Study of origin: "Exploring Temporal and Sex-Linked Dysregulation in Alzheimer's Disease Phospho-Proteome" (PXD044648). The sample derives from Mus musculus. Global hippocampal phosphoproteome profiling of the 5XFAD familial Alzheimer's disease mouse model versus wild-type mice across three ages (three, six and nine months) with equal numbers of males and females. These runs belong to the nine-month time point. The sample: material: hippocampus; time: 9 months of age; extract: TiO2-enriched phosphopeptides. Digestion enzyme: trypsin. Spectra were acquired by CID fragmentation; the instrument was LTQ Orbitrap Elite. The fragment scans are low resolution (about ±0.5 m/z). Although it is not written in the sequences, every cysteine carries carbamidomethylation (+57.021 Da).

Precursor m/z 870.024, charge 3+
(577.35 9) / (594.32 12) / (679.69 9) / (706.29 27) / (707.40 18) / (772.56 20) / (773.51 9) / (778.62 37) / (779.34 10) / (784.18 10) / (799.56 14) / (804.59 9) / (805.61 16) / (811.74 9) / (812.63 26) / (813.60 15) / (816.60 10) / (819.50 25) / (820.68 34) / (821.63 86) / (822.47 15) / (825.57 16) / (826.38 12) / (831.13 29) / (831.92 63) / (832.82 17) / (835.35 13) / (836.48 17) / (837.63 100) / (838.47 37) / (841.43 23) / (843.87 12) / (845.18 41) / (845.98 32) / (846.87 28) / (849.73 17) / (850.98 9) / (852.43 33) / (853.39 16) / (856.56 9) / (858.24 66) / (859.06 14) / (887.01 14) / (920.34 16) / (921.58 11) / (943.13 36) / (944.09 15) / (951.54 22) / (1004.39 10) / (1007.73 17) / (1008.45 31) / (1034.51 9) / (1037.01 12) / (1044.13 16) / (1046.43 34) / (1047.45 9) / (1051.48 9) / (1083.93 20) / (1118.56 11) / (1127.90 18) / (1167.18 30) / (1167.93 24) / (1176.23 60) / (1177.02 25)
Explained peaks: y5+ (577.35) | y6+ (706.29) | y7+ (819.50) | y8+ (920.34) | y15++ (887.01) | y16++ (951.54) | y21++ (1176.23) | b7+ (594.32) | b9+ (836.48) | b16++ (845.18) | b18-H2O++ (943.13) | p-H3PO4+++ (837.63)
Suggested sequence: GSLPPAALES[Phospho]SDS[Phospho]TNTTIEDEDAK (confidence 20%); or GSLPPAALESS[Phospho]DS[Phospho]TNTTIEDEDAK (confidence 15%); or GSLPPAALES[Phospho]S[Phospho]DSTNTTIEDEDAK (confidence 15%); or GSLPPAALES[Phospho]SDST[Phospho]NTTIEDEDAK (confidence 10%)